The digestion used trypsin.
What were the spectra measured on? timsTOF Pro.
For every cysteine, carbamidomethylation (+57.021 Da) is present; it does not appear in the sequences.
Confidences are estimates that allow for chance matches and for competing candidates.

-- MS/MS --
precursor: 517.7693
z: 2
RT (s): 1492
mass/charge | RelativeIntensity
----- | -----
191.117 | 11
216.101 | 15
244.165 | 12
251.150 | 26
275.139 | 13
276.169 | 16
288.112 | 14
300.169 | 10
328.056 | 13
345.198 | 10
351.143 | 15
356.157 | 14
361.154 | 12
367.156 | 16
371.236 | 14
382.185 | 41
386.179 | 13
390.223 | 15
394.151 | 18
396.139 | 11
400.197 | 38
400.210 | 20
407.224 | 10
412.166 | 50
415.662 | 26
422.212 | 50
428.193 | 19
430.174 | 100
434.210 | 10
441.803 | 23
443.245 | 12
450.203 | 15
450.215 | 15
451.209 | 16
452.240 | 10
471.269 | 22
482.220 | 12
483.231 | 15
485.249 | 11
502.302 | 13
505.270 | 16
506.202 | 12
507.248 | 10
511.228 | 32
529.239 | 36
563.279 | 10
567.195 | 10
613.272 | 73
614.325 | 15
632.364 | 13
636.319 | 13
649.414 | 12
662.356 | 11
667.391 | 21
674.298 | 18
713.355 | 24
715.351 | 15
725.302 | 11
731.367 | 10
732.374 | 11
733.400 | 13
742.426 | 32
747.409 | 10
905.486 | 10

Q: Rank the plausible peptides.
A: {"EYHVYVPK": "high"}

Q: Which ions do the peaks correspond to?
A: y2 = 244.165; y6 = 742.426; y7 = 905.486; b3 = 430.174; b4 = 529.239; b3-18 = 412.166; b4-18 = 511.228; b5-18 = 674.298; internal YHV = 400.197